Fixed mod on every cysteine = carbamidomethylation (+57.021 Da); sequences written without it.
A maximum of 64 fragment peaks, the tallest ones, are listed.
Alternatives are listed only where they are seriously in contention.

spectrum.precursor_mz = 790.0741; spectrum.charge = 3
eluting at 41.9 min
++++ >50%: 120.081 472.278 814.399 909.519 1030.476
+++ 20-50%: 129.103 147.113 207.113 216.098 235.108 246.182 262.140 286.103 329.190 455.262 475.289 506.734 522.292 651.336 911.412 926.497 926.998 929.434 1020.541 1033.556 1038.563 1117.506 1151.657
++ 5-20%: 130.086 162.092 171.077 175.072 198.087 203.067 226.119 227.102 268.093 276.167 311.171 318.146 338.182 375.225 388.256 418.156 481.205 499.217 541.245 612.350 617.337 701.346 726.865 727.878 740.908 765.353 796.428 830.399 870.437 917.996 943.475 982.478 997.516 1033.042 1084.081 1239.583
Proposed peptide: DSTGGVLEESNKIEPSLHSLQK - very strong, 99%
PTMs: none | Monoisotopic mass: 2367.1918 Da | Mass error: +3.7 ppm | Explained intensity: 40% | Bonds covered: 12 of 21 | Protein: Protein-lysine methyltransferase METTL21C (METTL21C, Q5VZV1) | Position in protein: 36-57 | Measured neutral mass: 2367.200 Da | Order not fixed by the main ion series: D1-S2, L7-E9, S10-K12, P15-L17, L20-Q21
Peaks accounted for: 129.103 = y1-18, 130.086 = y1-17, 147.113 = y1, 175.072 = a2, 198.087 = int(TGG-18), 203.067 = b2, 216.098 = int(TGG), 286.103 = b3-18, 338.182 = int(SLH), 388.256 = y3, 418.156 = b5, 455.262 = y8^2, 475.289 = y4, 499.217 = b6-18, 612.350 = y5, 740.908 = y13^2, 796.428 = y14-18^2, 909.519 = y8, 917.996 = y16-17^2, 926.497 = y16^2, 926.998 = y16^2 M+1, 982.478 = b19-17^2, 1020.541 = y9-18, 1033.042 = y19^2, 1038.563 = y9, 1151.657 = y10

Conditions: Organism: Homo sapiens. The digestion used trypsin. Fragmented using HCD.